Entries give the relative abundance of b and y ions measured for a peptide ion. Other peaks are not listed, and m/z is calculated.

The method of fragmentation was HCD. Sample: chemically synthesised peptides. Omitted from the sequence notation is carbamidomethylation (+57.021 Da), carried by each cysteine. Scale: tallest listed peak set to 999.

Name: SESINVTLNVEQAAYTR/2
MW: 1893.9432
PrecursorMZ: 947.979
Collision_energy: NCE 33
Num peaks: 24
175.119 179 y1
217.082 222 b2
276.167 45 y2
304.114 243 b3
417.198 26 b4
439.230 95 y3
510.267 88 y4
531.241 48 b5
581.304 100 y5
630.309 72 b6
709.363 148 y6
731.357 16 b7
838.405 288 y7
844.441 9 b8
937.474 164 y8
958.484 7 b9
1051.517 476 y9
1057.552 21 b10
1164.601 341 y10
1265.648 999 y11
1364.717 215 y12
1478.760 322 y13
1591.844 16 y14
1678.876 16 y15

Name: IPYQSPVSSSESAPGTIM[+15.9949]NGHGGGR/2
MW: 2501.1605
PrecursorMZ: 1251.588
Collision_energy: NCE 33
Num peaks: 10
211.144 381 b2
346.183 554 y4
374.207 197 b3
483.242 210 y5
502.266 402 b4
540.264 212 y6
589.298 423 b5
1169.548 999 y12
1327.617 301 y14
1717.756 266 y18

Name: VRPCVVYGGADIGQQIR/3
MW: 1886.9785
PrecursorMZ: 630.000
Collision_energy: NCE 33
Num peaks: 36
175.119 166 y1
256.177 69 b2
257.134 24 b4^2
272.664 6 y4^2
288.203 59 y2
301.174 5 y5^2
306.668 44 b5^2
356.202 44 b6^2
357.716 25 y6^2
416.262 80 y3
437.734 29 b7^2
466.245 32 b8^2
494.755 25 b9^2
513.260 118 b4
530.274 4 b10^2
544.320 118 y4
587.787 7 b11^2
589.302 8 y11^2
601.342 999 y5
612.329 328 b5
711.397 486 b6
714.426 325 y6
736.869 6 b14^2
829.453 317 y7
874.460 175 b7
900.490 72 y8
931.482 98 b8
957.511 144 y9
988.503 162 b9
1014.533 334 y10
1059.540 40 b10
1174.567 425 b11
1177.596 201 y11
1276.664 19 y12
1287.651 8 b12
1344.673 13 b13